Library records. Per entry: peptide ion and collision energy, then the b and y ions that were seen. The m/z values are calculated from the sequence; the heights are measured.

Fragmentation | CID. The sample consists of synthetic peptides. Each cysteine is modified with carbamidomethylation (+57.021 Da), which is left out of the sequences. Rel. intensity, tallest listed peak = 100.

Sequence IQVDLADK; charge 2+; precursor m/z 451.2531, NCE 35
mz:660.356 int:100 = y6 | mz:242.150 int:37 = b2 | mz:561.288 int:15 = y5 | mz:394.711 int:9 = y7++ | mz:788.415 int:8 = y7 |
mz:341.218 int:6 = b3 | mz:446.261 int:3 = y4 | mz:262.140 int:2 = y2 | mz:333.177 int:2 = y3 | mz:755.393 int:1 = b7

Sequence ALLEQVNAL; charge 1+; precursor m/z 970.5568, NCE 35
mz:839.462 int:100 = b8 | mz:654.382 int:49 = b6 | mz:768.425 int:29 = b7 | mz:555.314 int:12 = b5 | mz:786.436 int:7 = y7 |
mz:544.309 int:6 = y5 | mz:673.352 int:6 = y6 | mz:427.255 int:4 = b4

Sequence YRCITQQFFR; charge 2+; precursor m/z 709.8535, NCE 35
mz:1099.535 int:100 = y8 | mz:826.421 int:65 = y6 | mz:939.505 int:43 = y7 | mz:1244.588 int:38 = b9 | mz:950.451 int:37 = b7 |
mz:1097.520 int:36 = b8 | mz:694.334 int:22 = b5 | mz:822.393 int:21 = b6 | mz:469.256 int:19 = y3 | mz:597.314 int:18 = y4 |
mz:725.373 int:18 = y5 | mz:320.172 int:15 = b2 | mz:628.322 int:15 = y9++ | mz:593.286 int:11 = b4 | mz:322.187 int:9 = y2 |
mz:480.202 int:6 = b3 | mz:470.256 int:5 = y7++ | mz:549.263 int:5 = b8++ | mz:550.271 int:5 = y8++ | mz:475.729 int:4 = b7++ |
mz:622.798 int:4 = b9++ | mz:411.700 int:3 = b6++ | mz:413.714 int:3 = y6++ | mz:347.671 int:2 = b5++ | mz:363.190 int:2 = y5++

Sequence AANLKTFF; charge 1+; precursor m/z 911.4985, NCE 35
mz:746.420 int:100 = b7 | mz:599.351 int:47 = b6 | mz:370.208 int:26 = b4 | mz:498.303 int:18 = b5 | mz:542.297 int:12 = y4 |
mz:655.381 int:10 = y5 | mz:769.424 int:10 = y6 | mz:840.461 int:4 = y7

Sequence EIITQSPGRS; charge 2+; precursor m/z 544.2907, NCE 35
mz:503.257 int:100 = y5 | mz:732.363 int:18 = y7 | mz:585.324 int:16 = b5 | mz:631.316 int:13 = y6 | mz:845.448 int:10 = y8 |
mz:491.769 int:9 = b9++ | mz:243.134 int:7 = b2 | mz:423.227 int:7 = y8++ | mz:356.218 int:6 = b3 | mz:457.266 int:6 = b4 |
mz:479.769 int:5 = y9++ | mz:366.685 int:3 = y7++

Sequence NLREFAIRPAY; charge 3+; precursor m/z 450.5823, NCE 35
mz:584.833 int:100 = b10++ | mz:619.356 int:79 = y5 | mz:561.806 int:55 = y9++ | mz:506.272 int:39 = y4 | mz:366.195 int:37 = b6++ |
mz:500.788 int:33 = b8++ | mz:310.182 int:23 = y5++ | mz:350.171 int:21 = y3 | mz:690.393 int:21 = y6 | mz:182.081 int:20 = y1 |
mz:731.383 int:18 = b6 | mz:253.118 int:14 = y2 | mz:330.677 int:12 = b5++ | mz:660.346 int:11 = b5 | mz:618.348 int:10 = y10++ |
mz:345.700 int:9 = y6++ | mz:228.134 int:7 = b2 | mz:422.737 int:7 = b7++ | mz:513.278 int:5 = b4 | mz:549.314 int:4 = b9++ |
mz:384.235 int:3 = b3 | mz:419.235 int:3 = y7++ | mz:483.756 int:2 = y8++

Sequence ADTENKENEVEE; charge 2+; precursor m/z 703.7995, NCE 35
mz:630.273 int:100 = b11++ | mz:1130.496 int:91 = b10 | mz:1031.428 int:30 = b9 | mz:565.752 int:21 = b10++ | mz:277.103 int:16 = y2 |
mz:610.768 int:16 = y10++ | mz:902.385 int:12 = b8 | mz:516.217 int:10 = b9++ | mz:659.299 int:10 = b6 | mz:668.281 int:10 = y11++ |
mz:788.342 int:9 = b7 | mz:990.437 int:9 = y8 | mz:376.171 int:8 = y3 | mz:619.257 int:8 = y5 | mz:531.205 int:6 = b5 |
mz:1259.539 int:6 = b11 | mz:505.214 int:5 = y4 | mz:748.300 int:5 = y6 | mz:1119.480 int:4 = y9 | mz:876.395 int:3 = y7 |
mz:288.119 int:2 = b3 | mz:438.701 int:1 = y7++

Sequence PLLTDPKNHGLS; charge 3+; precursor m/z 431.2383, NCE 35
mz:376.706 int:100 = y7++ | mz:540.303 int:35 = b5 | mz:541.285 int:18 = y10++ | mz:324.228 int:7 = b3 | mz:413.214 int:2 = y4 |
mz:211.144 int:1 = b2

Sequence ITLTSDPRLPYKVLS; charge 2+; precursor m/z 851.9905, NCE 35
mz:1072.651 int:100 = y9 | mz:742.927 int:91 = b13++ | mz:799.469 int:87 = b14++ | mz:631.330 int:34 = b6 | mz:997.568 int:16 = b9 |
mz:693.393 int:13 = b12++ | mz:795.448 int:13 = y14++ | mz:744.925 int:12 = y13++ | mz:536.829 int:7 = y9++ | mz:1257.684 int:7 = b11 |
mz:429.271 int:6 = b4 | mz:706.413 int:5 = y6 | mz:1274.710 int:5 = y11 | mz:688.383 int:4 = y12++ | mz:884.484 int:4 = b8 |
mz:1385.779 int:4 = b12 | mz:446.297 int:3 = y4 | mz:819.497 int:3 = y7 | mz:1187.678 int:3 = y10 | mz:488.303 int:2 = y8++ |
mz:728.383 int:2 = b7 | mz:1375.758 int:2 = y12 | mz:442.745 int:1 = b8++ | mz:499.287 int:1 = b9++ | mz:516.303 int:1 = b5 |
mz:547.814 int:1 = b10++ | mz:594.343 int:1 = y10++ | mz:609.361 int:1 = y5 | mz:975.599 int:1 = y8

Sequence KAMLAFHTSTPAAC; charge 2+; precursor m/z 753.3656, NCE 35
mz:664.345 int:100 = b13++ | mz:1088.556 int:57 = b10 | mz:418.175 int:46 = y4 | mz:628.826 int:25 = b12++ | mz:844.362 int:16 = y8 |
mz:799.428 int:15 = b7 | mz:991.430 int:14 = y9 | mz:662.369 int:13 = b6 | mz:1327.683 int:13 = b13 | mz:1256.646 int:11 = b12 |
mz:900.476 int:10 = b8 | mz:515.301 int:9 = b5 | mz:987.508 int:9 = b9 | mz:250.086 int:8 = y2 | mz:519.223 int:8 = y5 |
mz:1062.467 int:7 = y10 | mz:707.303 int:6 = y7 | mz:444.264 int:4 = b4 | mz:1175.551 int:4 = y11 | mz:1377.629 int:4 = y13 |
mz:606.255 int:3 = y6 | mz:1306.592 int:3 = y12 | mz:544.781 int:2 = b10++ | mz:593.308 int:2 = b11++ | mz:689.318 int:2 = y13++ |
mz:321.123 int:1 = y3 | mz:331.180 int:1 = b3

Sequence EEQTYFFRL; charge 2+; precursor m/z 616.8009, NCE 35
mz:582.340 int:100 = y4 | mz:435.271 int:38 = y3 | mz:745.403 int:33 = y5 | mz:551.254 int:22 = b8++ | mz:846.451 int:19 = y6 |
mz:288.203 int:17 = y2 | mz:488.199 int:9 = b4 | mz:651.262 int:9 = b5 | mz:974.509 int:9 = y7 | mz:487.758 int:8 = y7++ |
mz:552.280 int:8 = y8++ | mz:798.330 int:6 = b6 | mz:945.399 int:5 = b7 | mz:387.151 int:4 = b3 | mz:259.092 int:2 = b2 |
mz:373.205 int:2 = y5++ | mz:1103.552 int:2 = y8

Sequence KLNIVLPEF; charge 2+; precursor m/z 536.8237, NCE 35
mz:681.466 int:100 = b6 | mz:392.182 int:97 = y3 | mz:568.382 int:38 = b5 | mz:505.266 int:36 = y4 | mz:454.284 int:33 = b8++ |
mz:907.561 int:27 = b8 | mz:469.313 int:10 = b4 | mz:166.086 int:9 = y1 | mz:604.334 int:7 = y5 | mz:778.519 int:3 = b7 |
mz:389.763 int:2 = b7++ | mz:242.186 int:1 = b2 | mz:295.129 int:1 = y2 | mz:831.461 int:1 = y7

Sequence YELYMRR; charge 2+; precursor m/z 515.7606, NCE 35
mz:369.708 int:100 = y5++ | mz:293.113 int:30 = b2 | mz:856.402 int:21 = b6 | mz:175.119 int:12 = y1 | mz:434.229 int:8 = y6++ |
mz:625.324 int:8 = y4 | mz:738.408 int:8 = y5 | mz:406.197 int:7 = b3 | mz:462.261 int:7 = y3 | mz:313.166 int:5 = y4++ |
mz:331.220 int:2 = y2 | mz:569.261 int:1 = b4